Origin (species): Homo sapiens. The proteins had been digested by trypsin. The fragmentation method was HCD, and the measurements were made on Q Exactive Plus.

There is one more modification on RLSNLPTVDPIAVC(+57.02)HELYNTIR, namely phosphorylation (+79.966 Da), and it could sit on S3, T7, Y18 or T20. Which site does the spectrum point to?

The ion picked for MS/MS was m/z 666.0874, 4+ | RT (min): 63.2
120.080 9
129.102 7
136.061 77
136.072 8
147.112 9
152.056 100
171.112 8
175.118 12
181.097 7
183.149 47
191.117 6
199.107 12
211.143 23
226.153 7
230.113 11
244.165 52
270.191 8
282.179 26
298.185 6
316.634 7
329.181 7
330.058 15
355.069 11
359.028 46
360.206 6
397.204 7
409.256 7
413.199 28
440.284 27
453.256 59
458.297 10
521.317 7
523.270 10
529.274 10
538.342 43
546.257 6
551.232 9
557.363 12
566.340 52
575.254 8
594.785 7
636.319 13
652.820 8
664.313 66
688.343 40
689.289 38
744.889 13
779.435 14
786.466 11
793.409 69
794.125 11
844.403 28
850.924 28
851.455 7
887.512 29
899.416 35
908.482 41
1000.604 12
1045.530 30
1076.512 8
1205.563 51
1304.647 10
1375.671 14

The location is S3: RLS(+79.97)NLPTVDPIAVC(+57.02)HELYNTIR. Agreement with b4 at 551.232 and b5 at 664.313 is found for S3 but not for T7. Localization to S3 is in line with b5 at 664.313, y13++ at 793.409 and y9 at 1205.563; localization to Y18 is not. Evidence: b5 at 664.313, y13++ at 793.409 and y9 at 1205.563. Fits S3. Does not fit T20.

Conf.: 99%
Fragment matches: 175.118 is y1 | 779.435 is y6 | 908.482 is y7 | 1045.530 is y8 | 523.270 is y8++ | 1205.563 is y9 | 1304.647 is y10 | 652.820 is y10++ | 1375.671 is y11 | 688.343 is y11++ | 744.889 is y12++ | 793.409 is y13++ | 529.274 is y13+++ | 850.924 is y14++ | 270.191 is b2 | 551.232 is b4 | 664.313 is b5 | 1076.512 is b9 | 594.785 is y9-NH3++ | 453.256 is b4-H3PO4 | 566.340 is b5-H3PO4 | 844.403 is b7-H2O | 636.319 is a5 | 171.112 is internal-AV | 181.097 is internal-PT-H2O | 183.149 is internal-LP-CO | 199.107 is internal-PT | 211.143 is internal-LP | 282.179 is internal-PIA | 329.181 is internal-NTI | 397.204 is internal-DPIA | 413.199 is internal-PTVD